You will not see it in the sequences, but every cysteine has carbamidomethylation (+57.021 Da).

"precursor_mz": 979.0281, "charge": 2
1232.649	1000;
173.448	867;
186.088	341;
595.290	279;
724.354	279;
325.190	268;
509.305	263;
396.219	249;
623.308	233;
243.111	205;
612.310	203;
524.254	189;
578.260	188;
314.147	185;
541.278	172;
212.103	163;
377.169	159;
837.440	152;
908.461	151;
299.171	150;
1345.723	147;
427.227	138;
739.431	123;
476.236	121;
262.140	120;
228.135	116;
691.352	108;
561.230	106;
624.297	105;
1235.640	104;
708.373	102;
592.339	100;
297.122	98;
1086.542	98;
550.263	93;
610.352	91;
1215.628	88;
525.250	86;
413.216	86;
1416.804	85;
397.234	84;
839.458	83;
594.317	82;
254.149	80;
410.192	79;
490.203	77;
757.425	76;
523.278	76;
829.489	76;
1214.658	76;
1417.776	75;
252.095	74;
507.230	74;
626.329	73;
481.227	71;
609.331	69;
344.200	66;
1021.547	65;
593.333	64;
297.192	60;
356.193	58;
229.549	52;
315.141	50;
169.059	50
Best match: ANLNQAIPNIALTFVDDK (99%)
Molecular formula: C87H141N23O28; Calculated monoisotopic mass: 1956.0316 Da; Matched intensity: 58%; Bonds covered: 14 of 17; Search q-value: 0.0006; Organism: Fusobacterium nucleatum; Observed mass: 1956.042 Da; Order taken from the database: A1-N2, P8-N9, D17-K18
Ions assigned: 262.140 = y2 +DK, 377.169 = y3 +D, 476.236 = y4 +V, 623.308 = y5 +F, 724.354 = y6 +T, 837.440 = y7 +L, 908.461 = y8 +A, 1021.547 = y9 +I, 1232.649 = y11 +PN, 1345.723 = y12 +I, 186.088 = b2 +AN, 299.171 = b3 +L, 413.216 = b4 +N, 541.278 = b5 +Q, 612.310 = b6 +A, 1214.658 = y11-18, 1215.628 = y11-17, 169.059 = b2-17, 524.254 = b5-17, 595.290 = b6-17, 708.373 = b7-17, 212.103 = int. PN, 228.135 = int. NL, 243.111 = int. NQ, 314.147 = int. NQA, 325.190 = int. IPN, 356.193 = int. LNQ, 509.305 = int. PNIAL, 610.352 = int. PNIALT

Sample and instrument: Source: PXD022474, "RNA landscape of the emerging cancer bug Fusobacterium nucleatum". The sample was taken from Fusobacterium nucleatum subsp. nucleatum ATCC 23726. Recorded for this sample: strain: ATCC 23726. The enzyme used for digestion was trypsin. Mass spectrometer: Orbitrap Fusion. Fragmentation method: HCD.